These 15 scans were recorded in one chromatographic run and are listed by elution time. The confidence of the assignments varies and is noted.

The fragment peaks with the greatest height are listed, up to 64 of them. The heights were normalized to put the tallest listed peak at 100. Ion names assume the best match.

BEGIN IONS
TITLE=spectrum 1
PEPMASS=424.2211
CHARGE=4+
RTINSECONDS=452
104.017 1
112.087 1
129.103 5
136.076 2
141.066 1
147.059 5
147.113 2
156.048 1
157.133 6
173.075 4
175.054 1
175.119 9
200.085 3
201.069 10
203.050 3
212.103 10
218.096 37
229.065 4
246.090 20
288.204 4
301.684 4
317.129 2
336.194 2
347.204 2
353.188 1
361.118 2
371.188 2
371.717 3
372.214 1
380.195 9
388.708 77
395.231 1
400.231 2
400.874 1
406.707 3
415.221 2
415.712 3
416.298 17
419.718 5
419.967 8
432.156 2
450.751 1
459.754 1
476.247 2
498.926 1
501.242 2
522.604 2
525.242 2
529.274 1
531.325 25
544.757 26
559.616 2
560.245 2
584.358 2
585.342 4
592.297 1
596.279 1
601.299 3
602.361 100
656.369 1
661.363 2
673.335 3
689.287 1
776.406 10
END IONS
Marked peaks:
| m/z | ion |
|---|---|
| 175.119 | y1 |
| 347.204 | y3 |
| 476.247 | y4 |
| 661.363 | y6 |
| 395.231 | y7^2 |
| 459.754 | y8^2 |
| 498.926 | y13^3 |
| 522.604 | y14^3 |
| 450.751 | y8-H2O^2 |
| 525.242 | b5-NH3 |
| 596.279 | b6-NH3 |
| 601.299 | b11-NH3^2 |
| 419.718 | prec-H2O^4 |
| 419.967 | prec-NH3^4 |
| 112.087 | Imm-R-NH3 |
| 136.076 | Imm-Y |
Plausible peptides:
1. QAARDAYEKGKETAR - fairly confident, 90%
Calculated monoisotopic mass: 1692.8543 Da | Bonds covered: 8 of 14 | Order taken from the database: A3-Y7, G10-K11, T13-A14

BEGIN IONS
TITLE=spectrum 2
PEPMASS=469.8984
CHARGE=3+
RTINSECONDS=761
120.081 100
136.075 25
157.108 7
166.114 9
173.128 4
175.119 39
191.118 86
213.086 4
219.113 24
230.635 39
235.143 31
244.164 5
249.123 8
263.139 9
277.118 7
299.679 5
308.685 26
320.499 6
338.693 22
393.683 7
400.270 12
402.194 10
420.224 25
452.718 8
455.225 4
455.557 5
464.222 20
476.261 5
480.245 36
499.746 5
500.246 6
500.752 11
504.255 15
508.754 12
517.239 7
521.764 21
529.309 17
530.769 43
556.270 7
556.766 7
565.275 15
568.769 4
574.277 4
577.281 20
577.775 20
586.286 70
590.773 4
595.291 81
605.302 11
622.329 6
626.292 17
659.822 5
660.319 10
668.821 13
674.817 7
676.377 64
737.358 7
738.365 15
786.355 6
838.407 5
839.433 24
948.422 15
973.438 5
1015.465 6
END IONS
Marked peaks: nothing assigned
Plausible peptides: unknown

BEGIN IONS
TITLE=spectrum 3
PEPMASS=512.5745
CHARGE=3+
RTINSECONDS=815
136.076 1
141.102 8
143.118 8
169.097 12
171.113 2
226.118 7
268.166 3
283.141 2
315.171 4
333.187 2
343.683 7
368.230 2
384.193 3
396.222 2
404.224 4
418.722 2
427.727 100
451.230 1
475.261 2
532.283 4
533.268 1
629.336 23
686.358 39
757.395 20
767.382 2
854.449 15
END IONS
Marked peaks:
| m/z | ion |
|---|---|
| 533.268 | y5 |
| 136.076 | Imm-Y |
Plausible peptides:
1. ERVPNEDYSVGDR - tentative, 60%
Likely also present: GLPAGPGAATGR, charge 2, m/z 512.78; its peaks: b2 171.113, b3 268.166, y3 333.187, b5 396.222, y4 404.224, y5 475.261, y6 532.283, y7 629.336, y8 686.358, y9 757.395, y10 854.449

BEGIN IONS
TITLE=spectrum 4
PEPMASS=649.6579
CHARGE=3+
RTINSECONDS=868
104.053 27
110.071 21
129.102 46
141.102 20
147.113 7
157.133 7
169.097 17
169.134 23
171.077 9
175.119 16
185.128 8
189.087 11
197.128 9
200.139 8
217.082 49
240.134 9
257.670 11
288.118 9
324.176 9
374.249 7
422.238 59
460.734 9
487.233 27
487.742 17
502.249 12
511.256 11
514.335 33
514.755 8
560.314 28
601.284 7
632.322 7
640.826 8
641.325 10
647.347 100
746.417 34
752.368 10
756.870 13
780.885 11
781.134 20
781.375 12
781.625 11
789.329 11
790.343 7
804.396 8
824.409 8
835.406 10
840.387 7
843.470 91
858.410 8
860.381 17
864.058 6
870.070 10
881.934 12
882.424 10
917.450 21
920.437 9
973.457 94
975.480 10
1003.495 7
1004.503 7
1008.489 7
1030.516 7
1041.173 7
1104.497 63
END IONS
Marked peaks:
| m/z | ion |
|---|---|
| 175.119 | y1 |
| 374.249 | y3 |
| 560.314 | y5 |
| 647.347 | y6 |
| 324.176 | y6^2 |
| 746.417 | y7 |
| 843.470 | y8 |
| 422.238 | y8^2 |
| 824.409 | y15^2 |
| 881.934 | y16^2 |
| 917.450 | y17^2 |
| 185.128 | b2 |
| 973.457 | b9 |
| 487.233 | b9^2 |
| 1104.497 | b10 |
| 601.284 | b11^2 |
| 157.133 | a2 |
| 169.134 | internal PV-CO |
| 189.087 | internal TD-CO |
| 197.128 | internal PV |
| 200.139 | internal AK |
| 217.082 | internal TD |
| 104.053 | Imm-M |
Plausible peptides:
1. IADDRSVTDMPVSGEAKR - confident, 99%
Calculated monoisotopic mass: 1945.9527 Da | Bonds covered: 10 of 17 | Order taken from the database: D4-D9, G14-E15, A16-K17

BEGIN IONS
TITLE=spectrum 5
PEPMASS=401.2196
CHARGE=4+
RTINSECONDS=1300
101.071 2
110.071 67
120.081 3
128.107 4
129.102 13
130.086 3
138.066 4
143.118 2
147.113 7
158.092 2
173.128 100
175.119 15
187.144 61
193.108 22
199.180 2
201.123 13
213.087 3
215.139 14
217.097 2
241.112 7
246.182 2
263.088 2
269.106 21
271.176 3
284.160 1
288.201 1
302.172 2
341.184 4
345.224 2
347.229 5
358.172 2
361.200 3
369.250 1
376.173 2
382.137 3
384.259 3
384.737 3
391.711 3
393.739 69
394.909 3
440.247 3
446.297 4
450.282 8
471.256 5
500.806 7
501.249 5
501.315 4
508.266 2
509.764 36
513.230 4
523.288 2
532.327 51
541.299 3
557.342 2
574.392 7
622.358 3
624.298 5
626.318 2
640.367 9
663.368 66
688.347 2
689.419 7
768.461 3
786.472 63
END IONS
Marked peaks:
| m/z | ion |
|---|---|
| 175.119 | y1 |
| 361.200 | y2 |
| 508.266 | y3 |
| 509.764 | y7^2 |
| 624.298 | y9^2 |
| 688.347 | y10^2 |
| 158.092 | y1-NH3 |
| 501.249 | y7-NH3^2 |
| 284.160 | b5-NH3^2 |
| 199.180 | a2 |
| 101.071 | Imm-Q |
| 120.081 | Imm-F |
Plausible peptides:
1. ILKNDPREQFWR - fairly confident, 90%
Calculated monoisotopic mass: 1600.8474 Da | Bonds covered: 6 of 11 | Order taken from the database: N4-D5, P6-Q9
Likely also present: SITLPDKVTVK, charge 3, m/z 400.91; its peaks: y1 147.113, b2 201.123, y2 246.182, b3 302.172, y3 347.229, y4 446.297, y5 574.392, y6 689.419, y7 786.472

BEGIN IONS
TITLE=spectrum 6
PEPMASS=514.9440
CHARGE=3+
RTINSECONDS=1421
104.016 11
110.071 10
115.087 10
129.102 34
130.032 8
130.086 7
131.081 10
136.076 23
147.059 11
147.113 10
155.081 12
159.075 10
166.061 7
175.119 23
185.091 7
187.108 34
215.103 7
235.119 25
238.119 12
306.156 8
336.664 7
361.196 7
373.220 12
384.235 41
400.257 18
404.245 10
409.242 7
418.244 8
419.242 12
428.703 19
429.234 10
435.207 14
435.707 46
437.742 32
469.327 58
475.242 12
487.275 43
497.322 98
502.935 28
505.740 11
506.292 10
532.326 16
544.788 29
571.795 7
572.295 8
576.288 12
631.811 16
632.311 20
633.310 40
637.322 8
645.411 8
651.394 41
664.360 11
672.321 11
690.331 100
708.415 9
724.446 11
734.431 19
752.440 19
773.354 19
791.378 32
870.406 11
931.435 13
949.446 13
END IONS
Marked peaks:
| m/z | ion |
|---|---|
| 175.119 | y1 |
| 361.196 | y2 |
| 475.242 | y3 |
| 576.288 | y4 |
| 633.310 | y5 |
| 690.331 | y6 |
| 791.378 | y7 |
| 949.446 | y9 |
| 637.322 | y12^2 |
| 384.235 | b3 |
| 497.322 | b4 |
| 651.394 | b6 |
| 752.440 | b7 |
| 672.321 | y6-H2O |
| 336.664 | y6-H2O^2 |
| 931.435 | y9-H2O |
| 734.431 | b7-H2O |
| 418.244 | b8-H2O^2 |
| 469.327 | a4 |
| 724.446 | a7 |
| 131.081 | internal GT-CO |
| 155.081 | internal PG |
| 159.075 | internal GT |
Plausible peptides:
1. RLNIPGTTGGTNWR - confident, 99%
Calculated monoisotopic mass: 1541.8063 Da | Bonds covered: 12 of 13 | Order taken from the database: R1-L2

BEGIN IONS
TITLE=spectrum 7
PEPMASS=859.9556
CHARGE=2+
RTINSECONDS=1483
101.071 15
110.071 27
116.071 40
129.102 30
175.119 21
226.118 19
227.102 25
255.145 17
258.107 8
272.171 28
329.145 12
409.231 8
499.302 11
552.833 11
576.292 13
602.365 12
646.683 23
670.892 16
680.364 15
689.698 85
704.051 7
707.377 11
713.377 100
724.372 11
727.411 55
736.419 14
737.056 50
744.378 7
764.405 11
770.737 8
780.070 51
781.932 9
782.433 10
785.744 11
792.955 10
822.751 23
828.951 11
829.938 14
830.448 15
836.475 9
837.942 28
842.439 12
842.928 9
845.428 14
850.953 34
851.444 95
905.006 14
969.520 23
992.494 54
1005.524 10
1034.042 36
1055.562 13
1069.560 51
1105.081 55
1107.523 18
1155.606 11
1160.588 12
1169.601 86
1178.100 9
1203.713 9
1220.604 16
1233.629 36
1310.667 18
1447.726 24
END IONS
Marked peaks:
| m/z | ion |
|---|---|
| 175.119 | y1 |
| 272.171 | y2 |
| 409.231 | y3 |
| 744.378 | y6 |
| 845.428 | y7 |
| 992.494 | y8 |
| 1107.523 | y9 |
| 1220.604 | y10 |
| 499.302 | b5 |
| 727.411 | b7 |
| 1310.667 | b12 |
| 1447.726 | b13 |
| 724.372 | b13^2 |
| 255.145 | y2-NH3 |
| 129.102 | a2 |
| 850.953 | prec-H2O^2 |
| 851.444 | prec-NH3^2 |
| 110.071 | Imm-H |
Plausible peptides:
1. GVVSRIDFTTYAHPR - confident, 99%
Calculated monoisotopic mass: 1717.8900 Da | Bonds covered: 8 of 14 | Order taken from the database: G1-R5, T10-A12

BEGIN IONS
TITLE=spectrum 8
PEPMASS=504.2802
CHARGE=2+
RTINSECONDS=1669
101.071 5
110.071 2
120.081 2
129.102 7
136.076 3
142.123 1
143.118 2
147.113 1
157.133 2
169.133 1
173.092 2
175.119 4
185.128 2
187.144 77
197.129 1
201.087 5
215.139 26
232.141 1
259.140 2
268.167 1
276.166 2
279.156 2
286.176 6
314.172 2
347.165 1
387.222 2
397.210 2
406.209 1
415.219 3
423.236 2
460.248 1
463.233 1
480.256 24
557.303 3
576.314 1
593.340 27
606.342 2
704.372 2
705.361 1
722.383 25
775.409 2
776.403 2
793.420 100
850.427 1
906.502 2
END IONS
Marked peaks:
| m/z | ion |
|---|---|
| 175.119 | y1 |
| 276.166 | y2 |
| 423.236 | y3 |
| 480.256 | y4 |
| 593.340 | y5 |
| 722.383 | y6 |
| 793.420 | y7 |
| 397.210 | y7^2 |
| 906.502 | y8 |
| 215.139 | b2 |
| 286.176 | b3 |
| 415.219 | b4 |
| 259.140 | y2-NH3 |
| 406.209 | y3-NH3 |
| 463.233 | y4-NH3 |
| 576.314 | y5-NH3 |
| 704.372 | y6-H2O |
| 705.361 | y6-NH3 |
| 775.409 | y7-H2O |
| 197.129 | b2-H2O |
| 268.167 | b3-H2O |
| 187.144 | a2 |
| 387.222 | a4 |
| 157.133 | internal LA-CO |
| 173.092 | internal AE-CO |
| 185.128 | internal LA |
| 201.087 | internal AE |
| 314.172 | internal LAE |
| 120.081 | Imm-F |
Plausible peptides:
1. TLAELGFTR - confident, 99%
Calculated monoisotopic mass: 1006.5447 Da | Bonds covered: 8 of 8 | Order taken from the database: none

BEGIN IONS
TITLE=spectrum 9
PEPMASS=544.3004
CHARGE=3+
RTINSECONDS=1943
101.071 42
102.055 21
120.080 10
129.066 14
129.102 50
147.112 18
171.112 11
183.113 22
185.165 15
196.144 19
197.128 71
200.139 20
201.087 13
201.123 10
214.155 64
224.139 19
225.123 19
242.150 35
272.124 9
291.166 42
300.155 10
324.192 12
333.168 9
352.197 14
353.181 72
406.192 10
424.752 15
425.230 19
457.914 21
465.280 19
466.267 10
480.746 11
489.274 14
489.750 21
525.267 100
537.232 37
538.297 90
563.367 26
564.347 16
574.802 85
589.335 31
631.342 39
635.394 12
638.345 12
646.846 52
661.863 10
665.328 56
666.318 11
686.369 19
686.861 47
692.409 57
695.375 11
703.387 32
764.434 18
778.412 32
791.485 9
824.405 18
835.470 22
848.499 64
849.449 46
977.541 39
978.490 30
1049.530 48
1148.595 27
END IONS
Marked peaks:
| m/z | ion |
|---|---|
| 147.112 | y1 |
| 291.166 | y3 |
| 406.192 | y4 |
| 537.232 | y5 |
| 665.328 | y6 |
| 333.168 | y6^2 |
| 778.412 | y7 |
| 849.449 | y8 |
| 425.230 | y8^2 |
| 978.490 | y9 |
| 489.750 | y9^2 |
| 1049.530 | y10 |
| 525.267 | y10^2 |
| 1148.595 | y11 |
| 574.802 | y11^2 |
| 631.342 | y12^2 |
| 695.375 | y13^2 |
| 242.150 | b2 |
| 129.102 | y1-H2O |
| 480.746 | y9-H2O^2 |
| 686.369 | y13-H2O^2 |
| 686.861 | y13-NH3^2 |
| 224.139 | b2-H2O |
| 225.123 | b2-NH3 |
| 352.197 | b3-H2O |
| 353.181 | b3-NH3 |
| 465.280 | b4-H2O |
| 466.267 | b4-NH3 |
| 564.347 | b5-H2O |
| 764.434 | b7-H2O |
| 835.470 | b8-H2O |
| 661.863 | b12-H2O^2 |
| 101.071 | a1 |
| 214.155 | a2 |
| 538.297 | prec-H2O^3 |
| 171.112 | internal VA |
| 201.087 | internal AE |
| 272.124 | internal AEA |
| 300.155 | internal VAE |
| 102.055 | Imm-E |
Plausible peptides:
1. QLQIVAEAIKMDSGK - confident, 99%
Calculated monoisotopic mass: 1629.8760 Da | Bonds covered: 12 of 14 | Order taken from the database: Q1-L2, S13-G14

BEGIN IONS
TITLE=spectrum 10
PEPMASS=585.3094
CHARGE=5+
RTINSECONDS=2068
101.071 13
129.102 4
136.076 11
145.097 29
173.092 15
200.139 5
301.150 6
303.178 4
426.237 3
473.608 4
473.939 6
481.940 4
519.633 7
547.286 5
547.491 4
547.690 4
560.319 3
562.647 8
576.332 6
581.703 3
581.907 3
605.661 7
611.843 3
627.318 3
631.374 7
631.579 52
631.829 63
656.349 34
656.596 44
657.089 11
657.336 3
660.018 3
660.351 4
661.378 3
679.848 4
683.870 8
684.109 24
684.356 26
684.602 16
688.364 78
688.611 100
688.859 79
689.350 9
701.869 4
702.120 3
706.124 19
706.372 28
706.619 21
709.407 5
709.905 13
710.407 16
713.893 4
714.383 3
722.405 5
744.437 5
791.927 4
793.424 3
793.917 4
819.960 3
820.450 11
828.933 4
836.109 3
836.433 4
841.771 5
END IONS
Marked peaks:
| m/z | ion |
|---|---|
| 303.178 | y2 |
| 722.405 | y12^2 |
| 481.940 | y12^3 |
| 519.633 | y13^3 |
| 562.647 | y14^3 |
| 605.661 | y15^3 |
| 660.018 | y16^3 |
| 841.771 | y20^3 |
| 173.092 | b2 |
| 301.150 | b3 |
| 689.350 | b17^3 |
| 713.893 | y12-NH3^2 |
| 145.097 | a2 |
| 581.703 | prec-H2O^5 |
| 581.907 | prec-NH3^5 |
| 101.071 | Imm-Q |
| 136.076 | Imm-Y |
| 660.351 | y16^3 iso1 |
Plausible peptides:
1. TAQVPREYYEELTETVRVGLREQR - fairly confident, 90%
Calculated monoisotopic mass: 2921.4995 Da | Bonds covered: 10 of 23 | Order taken from the database: T1-A2, P5-Y8, T13-R17, V18-E22, Q23-R24

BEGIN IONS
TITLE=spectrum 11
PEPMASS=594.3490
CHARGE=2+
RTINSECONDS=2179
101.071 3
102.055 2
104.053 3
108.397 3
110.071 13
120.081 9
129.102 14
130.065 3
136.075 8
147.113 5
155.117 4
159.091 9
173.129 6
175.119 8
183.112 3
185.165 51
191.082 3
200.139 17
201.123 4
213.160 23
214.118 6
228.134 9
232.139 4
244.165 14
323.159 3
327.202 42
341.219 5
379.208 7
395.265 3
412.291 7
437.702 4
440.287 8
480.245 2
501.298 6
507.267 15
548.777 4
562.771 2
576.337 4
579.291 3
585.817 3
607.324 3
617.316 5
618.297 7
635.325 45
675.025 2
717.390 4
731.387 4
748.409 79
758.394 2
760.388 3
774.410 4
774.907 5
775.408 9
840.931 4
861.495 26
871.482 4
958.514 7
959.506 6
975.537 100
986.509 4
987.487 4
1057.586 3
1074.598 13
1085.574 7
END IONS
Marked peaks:
| m/z | ion |
|---|---|
| 175.119 | y1 |
| 232.139 | y2 |
| 379.208 | y3 |
| 507.267 | y4 |
| 635.325 | y5 |
| 748.409 | y6 |
| 861.495 | y7 |
| 975.537 | y8 |
| 1074.598 | y9 |
| 213.160 | b2 |
| 327.202 | b3 |
| 440.287 | b4 |
| 618.297 | y5-NH3 |
| 731.387 | y6-NH3 |
| 958.514 | y8-NH3 |
| 1057.586 | y9-NH3 |
| 185.165 | a2 |
| 412.291 | a4 |
| 200.139 | internal NI-CO |
| 214.118 | internal VN |
| 228.134 | internal NI |
| 341.219 | internal NIL |
| 101.071 | Imm-Q |
| 120.081 | Imm-F |
Plausible peptides:
1. IVNILQQFGR - confident, 99%
Calculated monoisotopic mass: 1186.6822 Da | Bonds covered: 9 of 9 | Order taken from the database: none

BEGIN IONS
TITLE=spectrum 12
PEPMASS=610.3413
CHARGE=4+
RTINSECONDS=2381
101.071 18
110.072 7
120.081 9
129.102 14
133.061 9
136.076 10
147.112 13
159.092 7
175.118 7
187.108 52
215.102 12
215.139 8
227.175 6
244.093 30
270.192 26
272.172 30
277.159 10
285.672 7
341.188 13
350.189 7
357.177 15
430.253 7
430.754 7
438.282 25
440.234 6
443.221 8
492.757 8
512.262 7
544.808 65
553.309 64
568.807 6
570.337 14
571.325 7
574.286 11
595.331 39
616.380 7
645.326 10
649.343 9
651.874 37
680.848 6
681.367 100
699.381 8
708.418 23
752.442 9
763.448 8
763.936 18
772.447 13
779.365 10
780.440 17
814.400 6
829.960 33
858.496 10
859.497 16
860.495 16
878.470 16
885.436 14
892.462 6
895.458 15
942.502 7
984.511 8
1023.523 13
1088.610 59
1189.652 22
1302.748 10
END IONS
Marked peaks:
| m/z | ion |
|---|---|
| 147.112 | y1 |
| 616.380 | y5 |
| 878.470 | y7 |
| 1088.610 | y9 |
| 544.808 | y9^2 |
| 1189.652 | y10 |
| 595.331 | y10^2 |
| 1302.748 | y11 |
| 651.874 | y11^2 |
| 708.418 | y12^2 |
| 772.447 | y13^2 |
| 829.960 | y14^2 |
| 270.192 | b2 |
| 438.282 | b4 |
| 553.309 | b5 |
| 277.159 | b5^2 |
| 681.367 | b6 |
| 341.188 | b6^2 |
| 780.440 | b7 |
| 895.458 | b8 |
| 1023.523 | b9 |
| 512.262 | b9^2 |
| 568.807 | b10^2 |
| 129.102 | y1-H2O |
| 763.448 | y13-H2O^2 |
| 763.936 | y13-NH3^2 |
| 175.118 | b3-H2O^2 |
| 752.442 | a7 |
| 187.108 | internal VD-CO |
| 215.102 | internal VD |
| 215.139 | internal LT |
| 227.175 | internal LL |
| 244.093 | internal DQ |
| 357.177 | internal DQL |
| 101.071 | Imm-Q |
| 120.081 | Imm-F |
Plausible peptides:
1. RIPADQVDQLLTPIFDREAIK - confident, 99%
Calculated monoisotopic mass: 2437.3329 Da | Bonds covered: 13 of 20 | Order taken from the database: R1-I2, P3-A4, P13-I14, F15-D16, R17-I20

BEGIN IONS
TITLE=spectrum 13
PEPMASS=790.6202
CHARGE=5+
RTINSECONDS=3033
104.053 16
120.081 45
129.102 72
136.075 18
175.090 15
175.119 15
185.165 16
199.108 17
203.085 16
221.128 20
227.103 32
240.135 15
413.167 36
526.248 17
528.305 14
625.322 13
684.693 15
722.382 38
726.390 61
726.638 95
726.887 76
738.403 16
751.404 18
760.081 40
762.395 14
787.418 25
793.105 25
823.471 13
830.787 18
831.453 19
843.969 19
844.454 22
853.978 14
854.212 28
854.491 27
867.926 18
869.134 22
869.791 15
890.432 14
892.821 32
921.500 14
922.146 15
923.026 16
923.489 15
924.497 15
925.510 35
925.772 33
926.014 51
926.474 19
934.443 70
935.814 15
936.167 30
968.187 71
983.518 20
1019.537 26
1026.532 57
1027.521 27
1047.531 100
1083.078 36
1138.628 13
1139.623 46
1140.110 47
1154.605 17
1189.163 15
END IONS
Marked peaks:
| m/z | ion |
|---|---|
| 175.119 | y1 |
| 528.305 | y10^2 |
| 751.404 | y14^2 |
| 843.969 | y16^2 |
| 925.510 | y17^2 |
| 1026.532 | y19^2 |
| 684.693 | y19^3 |
| 1083.078 | y20^2 |
| 722.382 | y20^3 |
| 1139.623 | y21^2 |
| 760.081 | y21^3 |
| 1189.163 | y22^2 |
| 793.105 | y22^3 |
| 830.787 | y23^3 |
| 869.134 | y24^3 |
| 892.821 | y25^3 |
| 968.187 | y27^3 |
| 934.443 | b8 |
| 1047.531 | b9 |
| 1019.537 | a9 |
| 199.108 | internal PE-CO |
| 227.103 | internal PE |
| 413.167 | internal PEAD |
| 625.322 | internal PEADLV |
| 120.081 | Imm-F |
| 136.075 | Imm-Y |
| 926.014 | y17^2 iso1 |
Plausible peptides:
1. FLERVDACLPEADLVLLSDYGKGLFEGRTAPDVIAR - fairly confident, 90%
Calculated monoisotopic mass: 3948.0455 Da | Bonds covered: 14 of 35 | Order taken from the database: F1-C8, P10-E11, S18-D19, G21-K22, G23-E26, G27-A35

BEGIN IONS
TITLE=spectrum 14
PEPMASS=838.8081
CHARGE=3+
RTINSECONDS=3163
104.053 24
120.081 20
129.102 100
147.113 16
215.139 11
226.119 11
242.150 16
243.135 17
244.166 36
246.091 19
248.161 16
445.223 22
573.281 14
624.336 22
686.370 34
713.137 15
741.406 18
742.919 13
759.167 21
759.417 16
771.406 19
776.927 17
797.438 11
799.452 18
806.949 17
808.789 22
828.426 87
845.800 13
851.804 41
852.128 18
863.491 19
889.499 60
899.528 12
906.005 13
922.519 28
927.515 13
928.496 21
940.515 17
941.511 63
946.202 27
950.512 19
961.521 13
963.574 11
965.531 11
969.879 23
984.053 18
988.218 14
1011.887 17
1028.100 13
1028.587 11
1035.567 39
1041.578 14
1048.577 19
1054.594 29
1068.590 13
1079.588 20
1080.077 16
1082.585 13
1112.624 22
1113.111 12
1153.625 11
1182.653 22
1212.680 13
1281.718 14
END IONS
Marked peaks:
| m/z | ion |
|---|---|
| 147.113 | y1 |
| 244.166 | y2 |
| 1068.590 | y10 |
| 899.528 | y16^2 |
| 963.574 | y17^2 |
| 1028.100 | y18^2 |
| 246.091 | b2 |
| 965.531 | b17^2 |
| 1079.588 | b19^2 |
| 129.102 | y1-H2O |
| 104.053 | Imm-M |
Plausible peptides:
1. MNTLEKLYLALRDLSPAVELPK - fairly confident, 90%
Calculated monoisotopic mass: 2513.3927 Da | Bonds covered: 9 of 21 | Order taken from the database: M1-N2, T3-L4, L7-R12, D13-A17, V18-E19

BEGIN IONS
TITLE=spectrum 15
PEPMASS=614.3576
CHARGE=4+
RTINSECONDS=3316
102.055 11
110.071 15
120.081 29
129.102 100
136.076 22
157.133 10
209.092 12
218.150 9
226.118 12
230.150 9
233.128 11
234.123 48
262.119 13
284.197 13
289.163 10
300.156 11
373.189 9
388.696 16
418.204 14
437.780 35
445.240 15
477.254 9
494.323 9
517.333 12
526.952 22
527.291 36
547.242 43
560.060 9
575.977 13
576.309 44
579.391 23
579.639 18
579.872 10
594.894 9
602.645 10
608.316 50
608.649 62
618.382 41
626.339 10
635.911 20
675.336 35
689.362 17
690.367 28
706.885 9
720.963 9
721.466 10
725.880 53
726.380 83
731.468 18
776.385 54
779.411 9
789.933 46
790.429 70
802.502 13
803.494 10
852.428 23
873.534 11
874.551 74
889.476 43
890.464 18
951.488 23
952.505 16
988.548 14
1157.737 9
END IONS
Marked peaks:
| m/z | ion |
|---|---|
| 874.551 | y8 |
| 437.780 | y8^2 |
| 494.323 | y9^2 |
| 1157.737 | y11 |
| 635.911 | y12^2 |
| 720.963 | y14^2 |
| 129.102 | y1-H2O |
| 102.055 | Imm-E |
| 120.081 | Imm-F |
| 721.466 | y14^2 iso1 |
Plausible peptides:
1. MMQNLGPLEGLLGLLPGFGKIKK - tentative, 60%
Likely also present: NFKAEVYVLTKEEGGR, charge 3, m/z 613.99; its peaks: b2 262.119, y3 289.163, y4 418.204, y6 675.336, b6 689.362, y7 776.385, b7 852.428, y8 889.476, b8 951.488

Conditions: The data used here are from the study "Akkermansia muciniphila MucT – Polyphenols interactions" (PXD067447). organism=Akkermansia muciniphila ATCC BAA-835. Cell pellets lysed by sonication in Tris buffer, proteins reduced, alkylated and trypsin digested; peptides analysed by nanoLC-MS/MS on an nLC1000 with an Orbitrap Exploris 480. Recorded for this sample: strain: MucT (ATCC BAA-835); material: cells; medium: basal medium; treatment: vehicle control; time: 21 h. Proteolysis was carried out with trypsin. The peptide ions were fragmented by HCD; the mass spectrometer was Orbitrap Exploris 480.